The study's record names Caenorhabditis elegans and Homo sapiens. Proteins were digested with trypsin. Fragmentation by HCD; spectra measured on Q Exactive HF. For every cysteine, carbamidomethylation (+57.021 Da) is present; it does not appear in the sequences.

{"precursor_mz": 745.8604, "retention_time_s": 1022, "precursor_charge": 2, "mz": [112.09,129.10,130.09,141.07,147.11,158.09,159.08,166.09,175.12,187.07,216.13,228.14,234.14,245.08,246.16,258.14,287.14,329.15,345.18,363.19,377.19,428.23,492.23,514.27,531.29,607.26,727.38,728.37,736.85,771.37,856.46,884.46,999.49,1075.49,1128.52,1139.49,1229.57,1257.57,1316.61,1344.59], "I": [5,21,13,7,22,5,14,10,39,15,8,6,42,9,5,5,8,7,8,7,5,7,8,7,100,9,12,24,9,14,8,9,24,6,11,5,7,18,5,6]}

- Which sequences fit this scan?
  RAAENTQIDEESK [99%]

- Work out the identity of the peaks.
  * 112.09 = imm(R-NH3)
* 129.10 = y1-H2O
* 130.09 = y1-NH3
* 147.11 = y1
* 216.13 = y2-H2O
* 234.14 = y2
* 245.08 = internal DE
* 345.18 = y3-H2O
* 363.19 = y3
* 377.19 = b7-H2O²⁺
* 428.23 = b4
* 492.23 = y4
* 607.26 = y5
* 736.85 = parent-H2O²⁺
* 771.37 = b7
* 856.46 = a8
* 884.46 = b8
* 999.49 = b9
* 1128.52 = b10
* 1229.57 = a11
* 1257.57 = b11
* 1316.61 = y12-H2O
* 1344.59 = b12

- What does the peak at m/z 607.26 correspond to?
  The peak at m/z 607.26 comes from y5, that is, the last 5 residues (DEESK), charge 1+.

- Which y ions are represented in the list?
  y1, y2, y3, y4 and y5.

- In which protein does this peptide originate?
  Ig-like domain-containing protein (mrps-27, G5ECC9, Caenorhabditis elegans), residues 402 to 414.